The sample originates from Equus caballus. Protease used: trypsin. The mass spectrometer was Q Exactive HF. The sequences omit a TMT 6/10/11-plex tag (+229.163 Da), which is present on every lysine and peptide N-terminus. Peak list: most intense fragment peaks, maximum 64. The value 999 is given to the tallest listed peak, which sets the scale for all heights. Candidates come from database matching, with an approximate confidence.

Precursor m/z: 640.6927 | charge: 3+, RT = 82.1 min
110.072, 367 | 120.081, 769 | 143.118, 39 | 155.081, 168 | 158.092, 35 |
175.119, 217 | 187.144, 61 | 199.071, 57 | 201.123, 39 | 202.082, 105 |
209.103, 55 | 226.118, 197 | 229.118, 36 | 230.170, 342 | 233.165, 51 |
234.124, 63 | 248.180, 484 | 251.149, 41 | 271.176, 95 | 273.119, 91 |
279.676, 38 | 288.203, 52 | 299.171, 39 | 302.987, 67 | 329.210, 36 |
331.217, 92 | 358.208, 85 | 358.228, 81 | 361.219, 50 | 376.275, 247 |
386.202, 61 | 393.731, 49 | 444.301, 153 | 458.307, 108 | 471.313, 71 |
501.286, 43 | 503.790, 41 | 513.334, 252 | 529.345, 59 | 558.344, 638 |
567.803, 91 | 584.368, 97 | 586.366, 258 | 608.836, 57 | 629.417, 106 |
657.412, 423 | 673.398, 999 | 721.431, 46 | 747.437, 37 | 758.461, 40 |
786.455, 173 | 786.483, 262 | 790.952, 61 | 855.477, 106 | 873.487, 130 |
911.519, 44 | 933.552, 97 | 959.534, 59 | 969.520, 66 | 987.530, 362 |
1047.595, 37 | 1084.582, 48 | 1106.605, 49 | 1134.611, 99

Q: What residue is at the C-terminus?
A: Arginine [R].

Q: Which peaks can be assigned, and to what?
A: 175.119 (y1 +R) | 288.203 (y2 +L) | 458.307 (y4 +GI) | 529.345 (y5 +A) | 586.366 (y6 +G) | 673.398 (y7 +S) | 786.483 (y8 +I) | 933.552 (y9 +F) | 1047.595 (y10 +N) | 331.217 (b1 +T) | 444.301 (b2 +L) | 558.344 (b3 +N) | 657.412 (b4 +V) | 786.455 (b5 +E) | 873.487 (b6 +S) | 987.530 (b7 +N) | 158.092 (y1-NH3) | 271.176 (y2-NH3) | 855.477 (b6-H2O) | 969.520 (b7-H2O) | 629.417 (a4) | 758.461 (a5) | 959.534 (a7) | 201.123 (IS internal) | 202.082 (SN internal) | 229.118 (VE internal) | 273.119 (SGAG internal) | 299.171 (GAGI internal) | 120.081 (imm. F) | 230.170 (tag ion)

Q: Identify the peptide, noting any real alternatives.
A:
1) TLNVESNFISGAGILR (prob. 99%)

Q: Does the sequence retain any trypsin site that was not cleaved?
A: There are none.

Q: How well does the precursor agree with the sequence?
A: Since the calculated m/z is 640.6966, the error works out to -6.1 ppm.